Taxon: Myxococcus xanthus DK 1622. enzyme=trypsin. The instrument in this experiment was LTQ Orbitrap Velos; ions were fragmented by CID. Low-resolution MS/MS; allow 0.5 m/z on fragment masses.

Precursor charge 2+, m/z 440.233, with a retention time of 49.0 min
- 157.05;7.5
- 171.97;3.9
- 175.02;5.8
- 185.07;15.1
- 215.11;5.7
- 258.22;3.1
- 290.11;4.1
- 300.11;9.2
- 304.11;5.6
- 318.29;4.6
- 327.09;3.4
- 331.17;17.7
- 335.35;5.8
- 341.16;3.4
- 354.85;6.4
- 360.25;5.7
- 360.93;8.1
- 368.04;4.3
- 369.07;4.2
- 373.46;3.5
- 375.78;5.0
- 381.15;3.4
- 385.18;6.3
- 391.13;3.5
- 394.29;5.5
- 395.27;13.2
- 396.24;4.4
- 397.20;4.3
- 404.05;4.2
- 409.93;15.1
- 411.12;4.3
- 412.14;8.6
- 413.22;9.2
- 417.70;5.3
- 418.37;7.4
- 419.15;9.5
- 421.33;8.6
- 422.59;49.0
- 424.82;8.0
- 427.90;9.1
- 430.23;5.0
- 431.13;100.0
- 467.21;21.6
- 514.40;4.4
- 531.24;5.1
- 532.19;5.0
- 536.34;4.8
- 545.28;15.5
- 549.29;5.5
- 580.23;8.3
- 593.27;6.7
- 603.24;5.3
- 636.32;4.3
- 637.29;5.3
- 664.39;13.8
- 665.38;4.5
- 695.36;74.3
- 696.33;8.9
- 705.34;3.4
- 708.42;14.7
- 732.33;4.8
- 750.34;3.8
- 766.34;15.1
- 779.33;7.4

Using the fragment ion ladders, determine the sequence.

For precursor m/z 440.233 and charge 2+: neutral mass 878.451 Da.

y ladder, starting at 19.018 for water plus a proton, read from the C-terminus:
y1 175.02: +156.00 = R
y2 304.11: +129.09 = E
y3 467.21: +163.10 = Y
y4 580.23: +113.02 = L/I
y5 695.36: +115.13 = D
y6 766.34: +70.98 = A
Last y ion to whole peptide (MH+): 113.12 = L/I

b series, reading in from the N-terminus, initial value a proton (1.007):
b2 185.07: +184.06 = perhaps A + L/I, or P + S (order unknown)
b3 300.11: +115.04 = D
b4 413.22: +113.11 = L/I
b6 705.34: +292.12 = perhaps E + Y (order unknown)
The gap from the last b ion to the whole peptide (MH+, less water) is 156.11, which corresponds to R

The matched peptide is IADLYER, calculated mass 878.450 Da. The masses do not tell L from I, so that choice is not read from the ladders.

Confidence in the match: almost certain, 99%
Marked peaks: 175.02 (y1+), 304.11 (y2+), 467.21 (y3+), 580.23 (y4+), 695.36 (y5+), 766.34 (y6+), 185.07 (b2+), 300.11 (b3+), 413.22 (b4+), 705.34 (b6+), 395.27 (b4-H2O+), 385.18 (a4+), 431.13 (parent-H2O++), 396.24 (b4-H2O+ isotope), 696.33 (y5+ isotope)